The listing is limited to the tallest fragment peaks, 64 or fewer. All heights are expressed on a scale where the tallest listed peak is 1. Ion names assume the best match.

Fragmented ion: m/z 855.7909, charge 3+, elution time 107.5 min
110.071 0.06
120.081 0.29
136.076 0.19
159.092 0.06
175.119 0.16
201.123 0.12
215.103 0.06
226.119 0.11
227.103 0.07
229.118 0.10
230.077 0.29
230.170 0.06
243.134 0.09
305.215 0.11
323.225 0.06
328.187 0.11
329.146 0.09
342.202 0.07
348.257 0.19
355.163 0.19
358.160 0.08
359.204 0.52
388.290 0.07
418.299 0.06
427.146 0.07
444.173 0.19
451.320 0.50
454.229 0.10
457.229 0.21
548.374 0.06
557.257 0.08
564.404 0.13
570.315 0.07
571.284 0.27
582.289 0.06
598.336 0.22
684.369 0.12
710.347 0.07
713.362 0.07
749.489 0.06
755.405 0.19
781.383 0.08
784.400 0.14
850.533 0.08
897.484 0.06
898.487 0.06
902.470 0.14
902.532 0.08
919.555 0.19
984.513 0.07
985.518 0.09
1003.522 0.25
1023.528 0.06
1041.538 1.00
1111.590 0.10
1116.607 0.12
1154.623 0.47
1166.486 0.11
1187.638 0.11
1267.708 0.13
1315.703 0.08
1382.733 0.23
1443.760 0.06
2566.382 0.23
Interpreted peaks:
175.12 → y1 +R
359.20 → y3 +PS
571.28 → y5 +PD
684.37 → y6 +L
755.41 → y7 +A
902.47 → y8 +F
1003.52 → y9 +T
1116.61 → y10 +L
1187.64 → y11 +A
1315.70 → y12 +Q
1443.76 → y13 +Q
215.10 → b2 +VD
328.19 → b3 +I
457.23 → b4 +E
1023.53 → b9
985.52 → y9-H2O
342.20 → int IEV
355.16 → int PQE
358.16 → int DIE
454.23 → int PQEV
582.29 → int PQEVQ
710.35 → int PQEVQQ
120.08 → imm. F
Top hit: VDIEVLPQEVQQALTFALPDPSR (98%)
Chemical formula: C115H185N29O37
Mass error: +0.9 ppm
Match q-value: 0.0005
Species: Rattus norvegicus
Order not shown by the fragments: V1-D2, V5-E9, P19-D20, P21-S22

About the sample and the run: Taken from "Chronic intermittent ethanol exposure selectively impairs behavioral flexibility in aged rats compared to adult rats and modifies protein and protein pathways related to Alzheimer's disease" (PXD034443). In terms of species, the sample is from Rattus norvegicus. Sample details: material: hippocampus; time: young adult (8 weeks old at start); tmt mix: ethanol gavage and water gavage rats; fraction: 1. The proteins were cleaved with trypsin. The measurements were made on Q Exactive HF.